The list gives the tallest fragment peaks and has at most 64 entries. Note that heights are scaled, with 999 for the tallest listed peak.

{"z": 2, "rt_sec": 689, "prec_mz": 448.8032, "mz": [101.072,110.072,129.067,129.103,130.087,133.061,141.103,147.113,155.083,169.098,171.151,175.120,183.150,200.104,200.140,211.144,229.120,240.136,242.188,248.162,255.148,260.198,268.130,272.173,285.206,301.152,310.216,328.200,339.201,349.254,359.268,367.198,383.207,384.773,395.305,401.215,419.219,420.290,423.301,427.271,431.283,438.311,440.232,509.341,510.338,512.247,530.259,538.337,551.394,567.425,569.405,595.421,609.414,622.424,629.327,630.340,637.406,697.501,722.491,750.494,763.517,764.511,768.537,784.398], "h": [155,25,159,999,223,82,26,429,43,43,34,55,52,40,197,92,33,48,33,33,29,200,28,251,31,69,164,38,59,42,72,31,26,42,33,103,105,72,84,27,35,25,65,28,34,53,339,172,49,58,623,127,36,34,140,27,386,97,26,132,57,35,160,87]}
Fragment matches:
147.113: y1 +K
260.198: y2 +L
359.268: y3 +V
569.405: y5 +PI
285.206: y5 2+
697.501: y6 +K
349.254: y6 2+
768.537: y7 +A
384.773: y7 2+
420.290: y8 2+ +A
129.067: b2 +GA
200.104: b3 +A
328.200: b4 +K
538.337: b6 +PI
637.406: b7 +V
750.494: b8 +L
129.103: y1-H2O
130.087: y1-NH3
242.188: y2-H2O
101.072: a2
510.338: a6
609.414: a7
722.491: a8
183.150: int(PI-CO)
200.140: int(AK)
211.144: int(PI)
310.216: int(PIV)
423.301: int(PIVL)
438.311: int(KPIV)
Sequences that fit:
1) GAAKPIVLK [0.99]
PTMs: none | Calculated monoisotopic mass: 895.5855 Da | Error: +7.1 ppm | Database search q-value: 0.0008 | Source protein: TRAP-type C4-dicarboxylate transport system, substrate-binding protein (SAMN02745219_00230, A0A1M6APT6) | Residues: 38-46 | Precursor neutral mass: 895.592 Da | Peptide ends: one end was not made by the enzyme | Order taken from the database: P5-I6

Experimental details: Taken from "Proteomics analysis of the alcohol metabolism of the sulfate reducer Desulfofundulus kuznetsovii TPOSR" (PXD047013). The sample comes from Desulfofundulus sp. TPOSR. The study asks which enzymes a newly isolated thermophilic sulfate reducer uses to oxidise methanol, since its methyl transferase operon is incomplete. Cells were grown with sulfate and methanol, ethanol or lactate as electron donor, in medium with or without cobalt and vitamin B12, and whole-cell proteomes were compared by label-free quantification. Recorded for this sample: strain: TPOSR (DSM 110707); genome: GCF_011393055.1; material: cells; treatment: lactate (20 mM) as electron donor; time: mid-exponential phase. The peptides come from proteins digested with trypsin. The measurements used Orbitrap Exploris 480 as the mass spectrometer and HCD for fragmentation.